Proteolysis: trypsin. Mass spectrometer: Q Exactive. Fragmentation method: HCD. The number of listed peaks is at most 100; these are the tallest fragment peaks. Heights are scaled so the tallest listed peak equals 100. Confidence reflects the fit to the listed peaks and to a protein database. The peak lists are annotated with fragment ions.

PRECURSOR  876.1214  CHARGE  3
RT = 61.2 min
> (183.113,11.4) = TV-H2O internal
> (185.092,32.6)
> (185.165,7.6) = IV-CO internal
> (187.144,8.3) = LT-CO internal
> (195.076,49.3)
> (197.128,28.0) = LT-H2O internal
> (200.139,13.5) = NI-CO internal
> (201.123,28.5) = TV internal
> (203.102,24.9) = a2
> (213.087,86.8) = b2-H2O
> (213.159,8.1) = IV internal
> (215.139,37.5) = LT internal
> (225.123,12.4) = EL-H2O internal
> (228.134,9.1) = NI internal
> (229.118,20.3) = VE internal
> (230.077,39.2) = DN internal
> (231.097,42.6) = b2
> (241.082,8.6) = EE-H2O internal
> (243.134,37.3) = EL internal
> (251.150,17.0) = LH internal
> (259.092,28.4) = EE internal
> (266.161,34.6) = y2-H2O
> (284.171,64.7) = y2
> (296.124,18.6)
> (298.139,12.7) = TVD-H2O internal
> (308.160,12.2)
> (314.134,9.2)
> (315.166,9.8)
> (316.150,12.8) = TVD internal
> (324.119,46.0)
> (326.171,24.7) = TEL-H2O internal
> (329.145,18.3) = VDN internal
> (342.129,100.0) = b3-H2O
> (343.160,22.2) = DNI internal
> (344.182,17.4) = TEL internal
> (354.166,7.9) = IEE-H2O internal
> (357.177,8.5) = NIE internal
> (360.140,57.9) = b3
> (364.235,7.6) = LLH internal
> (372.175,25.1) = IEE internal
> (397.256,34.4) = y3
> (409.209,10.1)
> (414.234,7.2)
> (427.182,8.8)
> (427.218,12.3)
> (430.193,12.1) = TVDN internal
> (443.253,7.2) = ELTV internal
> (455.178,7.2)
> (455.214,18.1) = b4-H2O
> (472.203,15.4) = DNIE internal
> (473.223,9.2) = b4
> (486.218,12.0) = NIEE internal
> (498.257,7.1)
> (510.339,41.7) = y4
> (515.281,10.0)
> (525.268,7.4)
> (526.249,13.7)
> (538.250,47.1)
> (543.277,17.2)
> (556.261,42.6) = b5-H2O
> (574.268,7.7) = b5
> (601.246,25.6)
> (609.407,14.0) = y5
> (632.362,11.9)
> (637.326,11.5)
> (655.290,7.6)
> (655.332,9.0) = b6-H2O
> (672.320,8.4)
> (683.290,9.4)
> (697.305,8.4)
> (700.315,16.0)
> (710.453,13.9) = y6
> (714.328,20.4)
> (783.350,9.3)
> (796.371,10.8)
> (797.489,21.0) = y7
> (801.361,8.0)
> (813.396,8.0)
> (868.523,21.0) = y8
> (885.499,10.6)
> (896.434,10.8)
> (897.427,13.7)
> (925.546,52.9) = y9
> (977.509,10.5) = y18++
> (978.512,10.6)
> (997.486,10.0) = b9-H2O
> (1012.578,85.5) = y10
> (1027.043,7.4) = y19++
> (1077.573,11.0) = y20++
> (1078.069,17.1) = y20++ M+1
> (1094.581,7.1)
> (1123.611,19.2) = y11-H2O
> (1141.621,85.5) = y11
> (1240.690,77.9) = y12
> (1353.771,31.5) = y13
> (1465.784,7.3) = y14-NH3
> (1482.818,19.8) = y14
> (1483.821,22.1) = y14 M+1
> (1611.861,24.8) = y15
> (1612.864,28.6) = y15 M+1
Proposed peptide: ETELTVDNIEEIVESGASTVLLHK
Probability: 99%
PTMs: none
Molecular formula: C113H188N28O43
Monoisotopic mass: 2625.3385 Da
Precursor mass error: +1.5 ppm
Explained intensity: 76%
Cleavages seen: 19 of 23
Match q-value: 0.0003